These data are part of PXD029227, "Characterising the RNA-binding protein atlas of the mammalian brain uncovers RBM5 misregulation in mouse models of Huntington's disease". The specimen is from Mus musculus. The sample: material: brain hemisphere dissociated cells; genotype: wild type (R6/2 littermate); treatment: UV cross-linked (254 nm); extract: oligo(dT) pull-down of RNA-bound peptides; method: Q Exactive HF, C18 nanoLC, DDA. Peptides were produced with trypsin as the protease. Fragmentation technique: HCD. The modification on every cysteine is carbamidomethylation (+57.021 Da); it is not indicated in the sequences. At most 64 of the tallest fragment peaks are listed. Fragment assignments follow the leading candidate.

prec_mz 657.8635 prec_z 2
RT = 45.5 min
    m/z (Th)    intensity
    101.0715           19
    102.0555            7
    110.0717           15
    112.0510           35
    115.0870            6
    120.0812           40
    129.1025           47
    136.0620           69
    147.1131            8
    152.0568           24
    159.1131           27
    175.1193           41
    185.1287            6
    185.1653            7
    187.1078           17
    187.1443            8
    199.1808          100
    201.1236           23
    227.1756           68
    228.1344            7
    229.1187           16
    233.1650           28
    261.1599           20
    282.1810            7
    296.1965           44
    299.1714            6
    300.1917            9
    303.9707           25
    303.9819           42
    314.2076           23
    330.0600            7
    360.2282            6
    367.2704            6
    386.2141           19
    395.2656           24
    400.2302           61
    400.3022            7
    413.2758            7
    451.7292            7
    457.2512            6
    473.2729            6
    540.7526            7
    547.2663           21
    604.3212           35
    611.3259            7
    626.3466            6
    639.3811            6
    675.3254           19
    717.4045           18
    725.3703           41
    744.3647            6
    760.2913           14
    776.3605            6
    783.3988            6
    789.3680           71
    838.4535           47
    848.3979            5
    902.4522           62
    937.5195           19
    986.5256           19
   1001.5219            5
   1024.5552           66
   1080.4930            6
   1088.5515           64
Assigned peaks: 175.1193 [y1 +R] | 400.2302 [y3 +PQ] | 547.2663 [y4 +M[+15.9949]] | 675.3254 [y5 +Q] | 789.3680 [y6 +N] | 902.4522 [y7 +L] | 451.7292 [y7^2] | 1001.5219 [y8 +V] | 1088.5515 [y9 +S] | 227.1756 [b2 +LL] | 314.2076 [b3 +S] | 413.2758 [b4 +V] | 611.3259 [y5-64] | 725.3703 [y6-64] | 838.4535 [y7-64] | 937.5195 [y8-64] | 1024.5552 [y9-64] | 296.1965 [b3-18] | 395.2656 [b4-18] | 199.1808 [a2] | 159.1131 [internal-SV-28] | 187.1078 [internal-SV] | 201.1236 [internal-LS] | 228.1344 [internal-LN] | 282.1810 [internal-LSV-18] | 300.1917 [internal-LSV] | 101.0715 [Q immonium]
Interpretation: LLSVLNQM[+15.9949]PQR
Est. probability: 0.99
Modified residues: oxidation on M8
Theoretical neutral mass: 1313.7126 Da
Share of listed intensity explained: 60%
Backbone bonds with an ion: 8 of 10
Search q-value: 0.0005
Taxon: Mus musculus
Measured neutral mass: 1313.712 Da
Order not fixed by the main ion series: P9-Q10